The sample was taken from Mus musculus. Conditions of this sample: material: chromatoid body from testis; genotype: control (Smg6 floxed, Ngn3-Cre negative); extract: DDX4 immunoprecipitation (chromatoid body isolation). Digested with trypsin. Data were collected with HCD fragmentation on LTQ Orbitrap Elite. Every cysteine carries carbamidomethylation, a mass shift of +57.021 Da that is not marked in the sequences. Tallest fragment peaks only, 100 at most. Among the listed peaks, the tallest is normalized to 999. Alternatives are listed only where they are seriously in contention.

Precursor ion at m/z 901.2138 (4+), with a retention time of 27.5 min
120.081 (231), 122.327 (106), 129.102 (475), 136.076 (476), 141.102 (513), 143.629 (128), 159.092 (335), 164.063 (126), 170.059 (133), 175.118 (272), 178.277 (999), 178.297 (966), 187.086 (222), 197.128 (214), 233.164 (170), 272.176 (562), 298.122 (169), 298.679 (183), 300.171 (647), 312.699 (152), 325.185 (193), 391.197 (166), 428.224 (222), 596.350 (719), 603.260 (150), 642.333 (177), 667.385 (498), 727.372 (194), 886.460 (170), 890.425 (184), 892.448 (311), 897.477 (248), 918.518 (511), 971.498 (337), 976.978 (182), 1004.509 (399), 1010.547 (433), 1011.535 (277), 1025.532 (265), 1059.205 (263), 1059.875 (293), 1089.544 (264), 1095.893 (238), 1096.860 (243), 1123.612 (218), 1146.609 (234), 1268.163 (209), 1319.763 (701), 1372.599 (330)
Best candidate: IWQYVYSKDQLQTFSEEHPVLLTEAPLNPR, probability 0.90
Modified residues: none
Calculated monoisotopic mass: 3600.8253 Da
Bond coverage: 13 of 29
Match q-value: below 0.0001
From protein: Alpha-centractin (Actr1a, P61164)
Position in protein: 89-118
Species: Mus musculus
Fragment annotation:
120.081 imm F
136.076 imm Y
159.092 imm W
175.118 y1
197.128 int PV
272.176 y2
298.679 y5²⁺
300.171 b2
325.185 int PLN
391.197 int QYV
428.224 b3
596.350 y5
667.385 y6
892.448 b14-NH3²⁺
897.477 y8
971.498 y25³⁺
1004.509 y26³⁺
1010.547 y9
1025.532 y18²⁺
1089.544 y19²⁺
1319.763 y12